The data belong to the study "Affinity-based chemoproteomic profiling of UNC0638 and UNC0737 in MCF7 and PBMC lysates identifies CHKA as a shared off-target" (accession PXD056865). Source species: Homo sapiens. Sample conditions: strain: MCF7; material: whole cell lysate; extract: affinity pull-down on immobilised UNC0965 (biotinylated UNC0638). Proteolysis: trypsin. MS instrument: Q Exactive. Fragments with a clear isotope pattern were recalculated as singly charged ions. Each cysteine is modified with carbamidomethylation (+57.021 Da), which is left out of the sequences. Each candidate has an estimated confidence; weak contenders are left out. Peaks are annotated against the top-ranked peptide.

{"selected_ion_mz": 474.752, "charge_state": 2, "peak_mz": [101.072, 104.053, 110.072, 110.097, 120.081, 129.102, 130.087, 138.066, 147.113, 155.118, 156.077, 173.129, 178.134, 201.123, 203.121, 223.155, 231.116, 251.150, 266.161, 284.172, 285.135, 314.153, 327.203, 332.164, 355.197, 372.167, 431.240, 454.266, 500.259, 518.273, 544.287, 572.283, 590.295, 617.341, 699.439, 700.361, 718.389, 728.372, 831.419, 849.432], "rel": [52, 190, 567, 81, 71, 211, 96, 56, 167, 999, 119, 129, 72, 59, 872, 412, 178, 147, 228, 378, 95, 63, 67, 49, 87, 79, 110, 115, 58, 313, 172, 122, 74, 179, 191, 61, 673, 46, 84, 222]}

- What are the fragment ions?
  147.113,y(1)
284.172,y(2)
617.341,y(5)
718.389,y(6)
849.432,y(7)
231.116,b(2)
332.164,b(3)
129.102,y(1)-H2O
130.087,y(1)-NH3
266.161,y(2)-H2O
831.419,y(7)-H2O
314.153,b(3)-H2O
500.259,b(5)-H2O
203.121,a(2)
173.129,internal-TV-CO
201.123,internal-TV
285.135,internal-FH
372.167,internal-SFH
104.053,imm M
110.072,imm H
120.081,imm F

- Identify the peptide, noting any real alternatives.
  VMTVSFHK [99%]

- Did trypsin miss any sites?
  Missed cleavages: none.

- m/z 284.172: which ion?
  At m/z 284.172 the ion is y(2), which denotes the last 2 residues (HK), charge 1+.